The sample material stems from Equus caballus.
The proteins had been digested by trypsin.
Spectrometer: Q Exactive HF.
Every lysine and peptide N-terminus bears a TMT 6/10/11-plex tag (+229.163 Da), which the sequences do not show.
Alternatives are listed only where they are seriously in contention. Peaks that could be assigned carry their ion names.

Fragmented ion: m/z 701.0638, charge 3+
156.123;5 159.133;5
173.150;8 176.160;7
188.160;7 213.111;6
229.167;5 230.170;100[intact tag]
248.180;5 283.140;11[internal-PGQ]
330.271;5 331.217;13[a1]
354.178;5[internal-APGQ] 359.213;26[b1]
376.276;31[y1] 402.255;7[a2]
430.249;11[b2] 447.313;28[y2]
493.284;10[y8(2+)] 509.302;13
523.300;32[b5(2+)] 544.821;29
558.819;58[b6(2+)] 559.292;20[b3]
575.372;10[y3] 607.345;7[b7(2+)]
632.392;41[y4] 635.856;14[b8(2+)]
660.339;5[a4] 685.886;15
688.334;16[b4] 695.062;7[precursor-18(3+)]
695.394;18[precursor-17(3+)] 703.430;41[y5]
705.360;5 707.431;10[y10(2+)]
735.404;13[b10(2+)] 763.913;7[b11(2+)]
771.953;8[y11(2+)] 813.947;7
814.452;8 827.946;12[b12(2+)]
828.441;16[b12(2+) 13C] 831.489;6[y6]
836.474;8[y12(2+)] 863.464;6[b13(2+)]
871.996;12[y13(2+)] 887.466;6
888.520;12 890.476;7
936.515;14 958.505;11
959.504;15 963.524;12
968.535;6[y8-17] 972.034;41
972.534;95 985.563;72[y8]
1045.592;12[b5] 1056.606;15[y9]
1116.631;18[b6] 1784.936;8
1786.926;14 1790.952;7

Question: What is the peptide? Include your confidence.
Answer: EAEEKAPGQAGQAK (confidence 99%)

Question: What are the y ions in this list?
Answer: y1, y2, y3, y4, y5, y6, y8, y9, y10, y11, y12 and y13.

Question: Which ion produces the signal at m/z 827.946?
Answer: It is b12(2+) at m/z 827.946: the first 12 residues (EAEEKAPGQAGQ), charge 2+.

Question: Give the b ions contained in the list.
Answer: b1, b2, b3, b4, b5, b6, b7, b8, b10, b11, b12 and b13.